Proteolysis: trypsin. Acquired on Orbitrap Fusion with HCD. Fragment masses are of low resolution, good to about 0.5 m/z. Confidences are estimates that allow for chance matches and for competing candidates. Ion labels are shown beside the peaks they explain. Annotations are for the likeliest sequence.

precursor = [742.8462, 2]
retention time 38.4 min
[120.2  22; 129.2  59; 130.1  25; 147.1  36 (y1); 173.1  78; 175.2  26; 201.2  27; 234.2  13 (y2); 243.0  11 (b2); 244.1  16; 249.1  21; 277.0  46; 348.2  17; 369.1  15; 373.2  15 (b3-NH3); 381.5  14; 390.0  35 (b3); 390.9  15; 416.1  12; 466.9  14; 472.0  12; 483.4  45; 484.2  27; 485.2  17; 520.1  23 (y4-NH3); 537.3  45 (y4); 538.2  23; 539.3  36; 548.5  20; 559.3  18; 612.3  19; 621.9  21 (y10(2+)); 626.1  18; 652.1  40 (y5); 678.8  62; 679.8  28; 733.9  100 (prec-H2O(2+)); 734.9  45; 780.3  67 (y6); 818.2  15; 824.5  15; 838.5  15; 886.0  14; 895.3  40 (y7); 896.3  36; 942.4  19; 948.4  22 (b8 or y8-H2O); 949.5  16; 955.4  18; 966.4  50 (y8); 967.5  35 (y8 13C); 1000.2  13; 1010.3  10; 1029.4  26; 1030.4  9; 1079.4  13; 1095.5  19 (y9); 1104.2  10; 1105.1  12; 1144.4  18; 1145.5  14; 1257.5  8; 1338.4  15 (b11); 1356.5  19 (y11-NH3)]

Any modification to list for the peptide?
Yes (cyclisation to pyroglutamate on the N-terminus).

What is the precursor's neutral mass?
Using (m/z − 1.00728) × 2, the mass is 1483.678 Da.

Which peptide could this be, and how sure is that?
(pyro)-QMFEADKDRFSK (confidence 99%)

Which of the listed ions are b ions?
b2, b3 and b11.

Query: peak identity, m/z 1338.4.
The peak at m/z 1338.4 belongs to b11, i.e. the first 11 residues (QMFEADKDRFS), charge 1+.